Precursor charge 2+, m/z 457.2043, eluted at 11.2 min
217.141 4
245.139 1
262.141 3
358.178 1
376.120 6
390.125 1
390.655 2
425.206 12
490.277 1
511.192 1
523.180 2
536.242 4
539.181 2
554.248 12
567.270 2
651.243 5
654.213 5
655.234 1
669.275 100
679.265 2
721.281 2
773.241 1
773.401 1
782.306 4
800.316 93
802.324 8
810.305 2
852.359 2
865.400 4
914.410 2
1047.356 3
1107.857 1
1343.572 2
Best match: LMDEYDK
Estimated confidence: 99%
Chemical formula: C39H60N8O15S
Theoretical neutral mass: 912.3899 Da
Precursor mass error: +4.6 ppm
Share of listed intensity explained: 82%
Cleavages seen: 5 of 6
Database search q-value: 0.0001
From protein: Synaptobrevin protein (AM587_10014908, W2HFU5)
Residues: 99-105
Taxon: Phytophthora nicotianae
Stretches of unproven order: D6-K7
Peak labels: y2 = 262.14, y3 = 425.21, y4 = 554.25, y5 = 669.28, y6 = 800.32, y4-H2O = 536.24, y6-H2O = 782.31, a2 = 217.14, int(MDE) = 376.12, int(MDEY) = 539.18

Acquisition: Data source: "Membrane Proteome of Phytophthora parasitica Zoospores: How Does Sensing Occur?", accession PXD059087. organism=Phytophthora nicotianae. Conditions of this sample: material: zoospore flagella membrane fraction; time: zoospore stage; medium: V8 liquid medium, then 2% water agar for 7 days, zoospores released in water; extract: membrane-enriched (Mem-PER), SDS-PAGE gel band in-gel tryptic digest. Proteins were digested with trypsin. Which instrument? timsTOF Pro.